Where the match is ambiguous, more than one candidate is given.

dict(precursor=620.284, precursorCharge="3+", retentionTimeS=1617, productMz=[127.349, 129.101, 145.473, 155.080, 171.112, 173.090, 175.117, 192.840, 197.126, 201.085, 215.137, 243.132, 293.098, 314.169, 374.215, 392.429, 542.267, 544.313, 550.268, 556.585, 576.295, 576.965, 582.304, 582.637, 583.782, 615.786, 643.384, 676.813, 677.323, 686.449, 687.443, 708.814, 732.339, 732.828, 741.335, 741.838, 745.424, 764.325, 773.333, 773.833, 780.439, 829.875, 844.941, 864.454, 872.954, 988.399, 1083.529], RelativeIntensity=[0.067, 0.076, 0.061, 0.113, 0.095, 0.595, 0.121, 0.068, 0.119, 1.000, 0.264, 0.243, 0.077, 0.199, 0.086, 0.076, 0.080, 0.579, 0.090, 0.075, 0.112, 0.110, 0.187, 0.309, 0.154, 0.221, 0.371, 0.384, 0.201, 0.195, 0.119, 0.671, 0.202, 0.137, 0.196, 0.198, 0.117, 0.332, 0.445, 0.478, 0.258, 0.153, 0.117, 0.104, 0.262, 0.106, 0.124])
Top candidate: AEIEGEM[Oxidation]GDMHVGLQAR - 0.98
Modifications: oxidation on M7
Cleavages seen: 10 of 16
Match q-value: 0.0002
Neutral mass: 1857.830 Da
Fragment ions: 171.112 [GL internal], 173.090 [a2], 175.117 [y1], 201.085 [b2], 215.137 [EI-CO internal], 243.132 [EI internal], 314.169 [b3], 374.215 [y3], 542.267 [y10++], 544.313 [y5], 583.782 [y11-CH4SO++], 615.786 [y11++], 643.384 [y6], 676.813 [y13-CH4SO++], 708.814 [y13++], 741.335 [y14-CH4SO++], 741.838 [y14-CH4SO++ isotope], 764.325 [y14-H2O++], 773.333 [y14++], 773.833 [y14++ isotope], 780.439 [y7], 829.875 [y15++], 1083.529 [y10]

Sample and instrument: Digestion protease: trypsin. Instrument and fragmentation method: Orbitrap Exploris 480, HCD.